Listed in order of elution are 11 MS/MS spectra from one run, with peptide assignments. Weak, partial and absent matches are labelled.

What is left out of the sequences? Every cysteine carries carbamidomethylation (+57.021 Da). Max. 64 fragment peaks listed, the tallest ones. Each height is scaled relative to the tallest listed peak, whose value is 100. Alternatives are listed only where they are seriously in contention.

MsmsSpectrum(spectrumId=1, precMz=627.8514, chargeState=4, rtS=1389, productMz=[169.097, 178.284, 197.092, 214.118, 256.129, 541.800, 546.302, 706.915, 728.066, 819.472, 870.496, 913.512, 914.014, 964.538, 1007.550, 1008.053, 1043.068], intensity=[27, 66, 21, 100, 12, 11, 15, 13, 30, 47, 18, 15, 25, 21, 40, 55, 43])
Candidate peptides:
  VNLPASTSTPQPRPEKPVYLSVK, probability 0.90
Peak annotations:
- internal PA, 169.097
- b2-17, 197.092
- b2, 214.118
- internal PAS, 256.129
- y20^4+, 546.302
- y12^2+, 706.915
- y20^3+, 728.066
- y14^2+, 819.472
- y16^2+, 913.512
- y16^2+ M+1, 914.014
- y18^2+, 1007.550
- y18^2+ M+1, 1008.053
- y19^2+, 1043.068

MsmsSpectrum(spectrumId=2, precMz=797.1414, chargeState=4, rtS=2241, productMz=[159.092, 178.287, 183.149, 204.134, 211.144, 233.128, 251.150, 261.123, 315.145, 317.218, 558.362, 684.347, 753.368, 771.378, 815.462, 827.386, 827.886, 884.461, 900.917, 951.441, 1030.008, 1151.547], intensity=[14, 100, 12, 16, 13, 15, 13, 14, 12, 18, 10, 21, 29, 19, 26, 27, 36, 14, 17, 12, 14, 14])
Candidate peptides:
  IHGVNYSISSACATSAHCIGNAVEQIQLGK, probability 0.90
Peak annotations:
- y2, 204.134
- b2, 251.150
- y3, 317.218
- y5, 558.362
- b6, 684.347
- b7-18, 753.368
- b7, 771.378
- y7, 815.462
- b8, 884.461
- y22^2+, 1151.547

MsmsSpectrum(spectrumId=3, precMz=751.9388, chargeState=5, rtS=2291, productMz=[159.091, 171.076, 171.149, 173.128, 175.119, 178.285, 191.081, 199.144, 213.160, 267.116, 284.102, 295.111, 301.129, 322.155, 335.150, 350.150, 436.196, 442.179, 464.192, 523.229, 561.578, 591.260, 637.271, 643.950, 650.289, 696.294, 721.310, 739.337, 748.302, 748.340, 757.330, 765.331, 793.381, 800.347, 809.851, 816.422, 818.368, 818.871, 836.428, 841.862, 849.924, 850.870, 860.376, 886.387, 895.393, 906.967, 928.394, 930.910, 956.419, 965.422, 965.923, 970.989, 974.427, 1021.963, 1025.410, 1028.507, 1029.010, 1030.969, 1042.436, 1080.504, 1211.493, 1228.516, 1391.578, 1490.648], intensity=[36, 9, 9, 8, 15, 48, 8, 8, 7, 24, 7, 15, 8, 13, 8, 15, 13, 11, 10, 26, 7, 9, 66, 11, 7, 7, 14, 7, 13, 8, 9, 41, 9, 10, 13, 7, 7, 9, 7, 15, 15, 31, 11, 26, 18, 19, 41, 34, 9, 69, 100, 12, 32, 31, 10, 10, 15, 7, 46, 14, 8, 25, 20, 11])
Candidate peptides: none found

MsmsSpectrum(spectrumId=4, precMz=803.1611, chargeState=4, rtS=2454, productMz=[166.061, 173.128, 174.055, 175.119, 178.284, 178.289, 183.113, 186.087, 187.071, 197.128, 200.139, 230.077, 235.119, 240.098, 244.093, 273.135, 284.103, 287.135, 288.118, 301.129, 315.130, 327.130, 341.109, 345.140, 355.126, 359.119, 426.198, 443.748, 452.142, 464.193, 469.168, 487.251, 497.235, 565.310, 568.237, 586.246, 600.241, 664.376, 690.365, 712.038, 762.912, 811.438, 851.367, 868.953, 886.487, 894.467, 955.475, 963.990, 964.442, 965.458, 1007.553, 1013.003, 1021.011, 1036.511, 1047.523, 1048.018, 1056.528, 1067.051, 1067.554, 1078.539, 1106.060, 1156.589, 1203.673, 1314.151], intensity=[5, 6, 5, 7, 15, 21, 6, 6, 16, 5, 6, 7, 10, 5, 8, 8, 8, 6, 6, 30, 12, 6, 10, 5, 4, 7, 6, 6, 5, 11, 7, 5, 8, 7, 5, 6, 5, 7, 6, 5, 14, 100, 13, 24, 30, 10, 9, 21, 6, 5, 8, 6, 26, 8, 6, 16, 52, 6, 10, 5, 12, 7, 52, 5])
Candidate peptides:
  YHYTSAQILPHDSYLINLGHPVTEALEK, probability 0.90
Peak annotations:
- a2, 273.135
- internal SAQ, 287.135
- b2, 301.129
- y8^2+, 443.748
- b3, 464.193
- internal PHDSY, 600.241
- y6, 690.365
- b7, 851.367
- y8, 886.487
- b18-18^2+, 1056.528
- y19^2+, 1067.051
- y19^2+ M+1, 1067.554

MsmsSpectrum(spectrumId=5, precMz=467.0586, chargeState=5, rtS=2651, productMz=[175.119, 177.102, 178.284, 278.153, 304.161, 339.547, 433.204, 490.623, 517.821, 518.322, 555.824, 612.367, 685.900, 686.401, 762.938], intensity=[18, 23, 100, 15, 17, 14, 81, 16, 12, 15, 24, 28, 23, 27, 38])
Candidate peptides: none found

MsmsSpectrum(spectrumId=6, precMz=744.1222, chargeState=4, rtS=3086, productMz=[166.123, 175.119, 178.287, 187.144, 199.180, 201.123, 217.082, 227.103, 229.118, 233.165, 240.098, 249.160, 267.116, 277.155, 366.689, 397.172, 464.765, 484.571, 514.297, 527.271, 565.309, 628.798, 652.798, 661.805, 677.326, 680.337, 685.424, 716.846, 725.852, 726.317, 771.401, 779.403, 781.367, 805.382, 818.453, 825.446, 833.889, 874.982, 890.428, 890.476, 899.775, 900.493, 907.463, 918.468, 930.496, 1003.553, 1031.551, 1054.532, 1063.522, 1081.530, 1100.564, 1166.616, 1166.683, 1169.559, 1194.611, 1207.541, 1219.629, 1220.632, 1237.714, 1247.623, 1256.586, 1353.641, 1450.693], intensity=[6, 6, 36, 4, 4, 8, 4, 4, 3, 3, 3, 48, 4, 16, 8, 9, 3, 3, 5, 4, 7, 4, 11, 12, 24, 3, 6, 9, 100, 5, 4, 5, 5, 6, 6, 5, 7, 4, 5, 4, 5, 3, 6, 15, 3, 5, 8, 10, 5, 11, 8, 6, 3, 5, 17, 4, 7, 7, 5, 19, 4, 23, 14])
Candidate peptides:
  YLFIDRDGTLISEPPSDFQVDRFDK, probability 0.99
Peak annotations:
- internal IS, 201.123
- internal SE, 217.082
- internal EP, 227.103
- internal ID, 229.118
- a2, 249.160
- b2, 277.155
- internal PPSD, 397.172
- y4, 565.309
- y10^2+, 628.798
- y11^2+, 677.326
- y5, 680.337
- y12-18^2+, 716.846
- y12^2+, 725.852
- y6, 779.403
- y13-18^2+, 781.367
- y14^2+, 833.889
- y15^2+, 890.428
- y23^3+, 899.775
- y7, 907.463
- y8, 1054.532
- b9-18, 1063.522
- b9, 1081.530
- a10, 1166.616
- y9, 1169.559
- b10, 1194.611
- y10, 1256.586
- y11, 1353.641
- y12, 1450.693

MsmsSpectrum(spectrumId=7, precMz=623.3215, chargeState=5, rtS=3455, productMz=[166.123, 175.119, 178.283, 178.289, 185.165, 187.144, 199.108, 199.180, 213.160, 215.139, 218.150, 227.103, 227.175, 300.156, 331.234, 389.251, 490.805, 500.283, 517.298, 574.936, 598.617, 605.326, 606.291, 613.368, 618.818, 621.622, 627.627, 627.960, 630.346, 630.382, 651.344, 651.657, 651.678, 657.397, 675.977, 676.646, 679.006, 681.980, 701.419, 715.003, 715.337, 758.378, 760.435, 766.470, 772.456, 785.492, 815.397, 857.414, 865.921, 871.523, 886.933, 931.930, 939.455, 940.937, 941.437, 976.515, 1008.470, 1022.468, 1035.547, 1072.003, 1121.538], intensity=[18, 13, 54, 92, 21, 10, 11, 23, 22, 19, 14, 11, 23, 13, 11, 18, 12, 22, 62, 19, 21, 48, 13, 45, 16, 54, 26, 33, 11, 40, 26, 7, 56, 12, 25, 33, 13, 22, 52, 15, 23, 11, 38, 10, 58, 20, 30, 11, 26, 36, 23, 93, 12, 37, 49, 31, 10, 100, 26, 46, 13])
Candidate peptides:
  SDSRENLRHHFEVDASYVVVAALGELAK, probability 0.90
Peak annotations:
- y3^2+, 166.123
- y2, 218.150
- internal LGE, 300.156
- y3, 331.234
- y5, 517.298
- b14^3+, 574.936
- b15^3+, 598.617
- b16^3+, 627.627
- b16^3+ M+1, 627.960
- y6, 630.382
- b17^3+, 681.980
- y7, 701.419
- b18^3+, 715.003
- b18^3+ M+1, 715.337
- y8, 772.456
- y9, 871.523
- b16-18^2+, 931.930
- b16^2+, 940.937
- b8-17, 941.437
- b17^2+, 1022.468
- b18^2+, 1072.003
- b19^2+, 1121.538

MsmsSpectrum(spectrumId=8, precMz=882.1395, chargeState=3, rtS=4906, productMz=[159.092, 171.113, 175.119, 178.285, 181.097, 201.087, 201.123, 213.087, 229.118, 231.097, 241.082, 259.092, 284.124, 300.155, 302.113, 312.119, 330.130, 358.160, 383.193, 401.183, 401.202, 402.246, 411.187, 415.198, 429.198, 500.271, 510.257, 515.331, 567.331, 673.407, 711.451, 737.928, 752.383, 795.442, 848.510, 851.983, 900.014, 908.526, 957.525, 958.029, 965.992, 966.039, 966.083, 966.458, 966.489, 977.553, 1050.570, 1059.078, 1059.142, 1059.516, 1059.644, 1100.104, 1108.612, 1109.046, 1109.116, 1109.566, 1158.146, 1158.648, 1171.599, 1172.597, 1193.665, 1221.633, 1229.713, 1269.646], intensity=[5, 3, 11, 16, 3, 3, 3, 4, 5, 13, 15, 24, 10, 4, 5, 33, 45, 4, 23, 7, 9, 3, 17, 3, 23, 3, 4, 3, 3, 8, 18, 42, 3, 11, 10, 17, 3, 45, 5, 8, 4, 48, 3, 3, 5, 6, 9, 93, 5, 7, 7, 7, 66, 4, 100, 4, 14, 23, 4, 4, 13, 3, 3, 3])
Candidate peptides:
  EEAVVWDILDEVIREHPVLLNR, probability 0.99
Peak annotations:
- imm(W), 159.092
- internal AV, 171.113
- y1, 175.119
- internal EA, 201.087
- internal DI-28, 201.123
- internal DI, 229.118
- a2, 231.097
- b2-18, 241.082
- b2, 259.092
- internal EAV, 300.155
- internal WD, 302.113
- b3-18, 312.119
- b3, 330.130
- internal LDE, 358.160
- internal VWD, 401.183
- a4, 401.202
- y3, 402.246
- b4-18, 411.187
- internal WDI, 415.198
- b4, 429.198
- b5-18, 510.257
- y4, 515.331
- y9^2+, 567.331
- y11^2+, 673.407
- y6, 711.451
- y12^2+, 737.928
- y13^2+, 795.442
- y7, 848.510
- y14^2+, 851.983
- y15-17^2+, 900.014
- y15^2+, 908.526
- y16-17^2+, 957.525
- y16-17^2+ M+1, 958.029
- y16^2+, 966.039
- y8, 977.553
- y17-17^2+, 1050.570
- y17^2+, 1059.078
- y18-17^2+, 1100.104
- y18^2+, 1108.612
- y18^2+ M+1, 1109.116
- y19^2+, 1158.146
- y19^2+ M+1, 1158.648
- y20^2+, 1193.665
- y10-17, 1229.713

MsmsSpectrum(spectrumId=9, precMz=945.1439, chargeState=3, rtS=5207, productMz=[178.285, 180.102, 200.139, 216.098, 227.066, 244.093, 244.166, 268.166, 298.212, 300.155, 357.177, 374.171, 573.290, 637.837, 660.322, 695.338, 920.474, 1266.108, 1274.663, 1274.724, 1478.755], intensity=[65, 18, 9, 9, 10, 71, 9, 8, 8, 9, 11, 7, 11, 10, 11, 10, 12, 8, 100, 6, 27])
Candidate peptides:
  DQITALDLAGDELGFPGSLFLSHFNR, probability 0.90
Peak annotations:
- a2, 216.098
- b2-17, 227.066
- b2, 244.093
- internal ALD, 300.155
- b3, 357.177
- y4, 573.290
- y11^2+, 637.837
- y5, 660.322
- y7, 920.474
- y11, 1274.663
- y13, 1478.755

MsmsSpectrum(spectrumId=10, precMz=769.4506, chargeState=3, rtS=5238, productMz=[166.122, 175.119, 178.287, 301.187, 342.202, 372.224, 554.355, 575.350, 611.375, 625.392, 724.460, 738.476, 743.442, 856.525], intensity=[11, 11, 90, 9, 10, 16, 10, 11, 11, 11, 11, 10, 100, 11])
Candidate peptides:
  LAVDLIVLLEENQIPASTVLR, probability 0.90
Peak annotations:
- y1, 175.119
- internal DLI, 342.202
- y7^2+, 372.224
- y5, 575.350
- b6, 625.392
- b7, 724.460
- y7, 743.442
- y8, 856.525

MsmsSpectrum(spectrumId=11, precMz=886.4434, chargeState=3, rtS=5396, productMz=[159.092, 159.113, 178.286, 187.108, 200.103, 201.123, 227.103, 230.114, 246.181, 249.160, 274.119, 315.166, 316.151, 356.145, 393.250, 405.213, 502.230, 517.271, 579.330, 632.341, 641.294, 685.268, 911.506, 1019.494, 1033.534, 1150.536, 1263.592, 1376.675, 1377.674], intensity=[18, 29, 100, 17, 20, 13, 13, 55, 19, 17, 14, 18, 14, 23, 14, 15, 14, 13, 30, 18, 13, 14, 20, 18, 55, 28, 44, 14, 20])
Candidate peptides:
  SVQFGLSSLAQYIDDPEEVWFVK, probability 0.90
Peak annotations:
- imm(W), 159.092
- a2, 159.113
- b2, 187.108
- internal AQ, 200.103
- internal LS, 201.123
- internal PE, 227.103
- y2, 246.181
- b3, 315.166
- internal PEE, 356.145
- y3, 393.250
- internal QYI, 405.213
- b5-17, 502.230
- y8^2+, 517.271
- y4, 579.330
- b6, 632.341
- internal PEEVW, 641.294
- y8, 1033.534
- y10, 1263.592
- y11, 1376.675
- y11 M+1, 1377.674

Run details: This one is from Escherichia coli. The study develops and validates false-discovery-rate estimation for protein-protein interactions identified by crosslinking mass spectrometry in E. coli. In this dataset, complexes affinity-purified from E. coli K12 strains with endogenously SPA-tagged RpoB, NusG or YacL were crosslinked with the photoactivatable crosslinker sulfo-SDA. Crosslinked peptides were separated by size exclusion and acquired per fraction in duplicate injections to map the binding site of YacL on RNA polymerase. Digestion protease: trypsin. Source instrument: Orbitrap Fusion Lumos.